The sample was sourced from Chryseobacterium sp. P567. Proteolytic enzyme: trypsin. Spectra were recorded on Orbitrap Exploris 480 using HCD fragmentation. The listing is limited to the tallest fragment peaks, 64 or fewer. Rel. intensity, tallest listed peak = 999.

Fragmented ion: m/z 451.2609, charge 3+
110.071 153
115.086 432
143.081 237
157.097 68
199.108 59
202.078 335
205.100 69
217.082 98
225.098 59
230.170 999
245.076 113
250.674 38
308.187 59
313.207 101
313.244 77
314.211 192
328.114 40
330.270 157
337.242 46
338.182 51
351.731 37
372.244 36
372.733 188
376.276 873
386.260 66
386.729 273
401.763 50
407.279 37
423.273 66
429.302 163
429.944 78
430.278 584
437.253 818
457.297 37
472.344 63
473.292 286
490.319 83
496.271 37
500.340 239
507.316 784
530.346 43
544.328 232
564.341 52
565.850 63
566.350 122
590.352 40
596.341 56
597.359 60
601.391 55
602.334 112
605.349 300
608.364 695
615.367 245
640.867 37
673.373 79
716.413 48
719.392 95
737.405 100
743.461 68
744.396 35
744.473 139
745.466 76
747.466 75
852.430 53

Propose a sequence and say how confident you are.
AAK[TMT6plex]DETMK[TMT6plex] [99%]

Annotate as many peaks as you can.
a2 = 115.086; b2 = 143.081; internal DE-CO = 217.082; intact tag = 230.170; internal DE = 245.076; b3++ = 250.674; b4++ = 308.187; y1 = 376.276; internal AK[TMT6plex] = 429.302; a3 = 472.344; internal K[TMT6plex]D = 473.292; b3 = 500.340; y2 = 507.316; internal AK[TMT6plex]D = 544.328; y3-H2O = 590.352; y6-H2O++ = 596.341; b4-H2O = 597.359; internal K[TMT6plex]DE = 602.334; y6++ = 605.349; y3 = 608.364; b4 = 615.367; y7++ = 640.867; internal AK[TMT6plex]DE = 673.373; y4-H2O = 719.392; y4 = 737.405; y5 = 852.430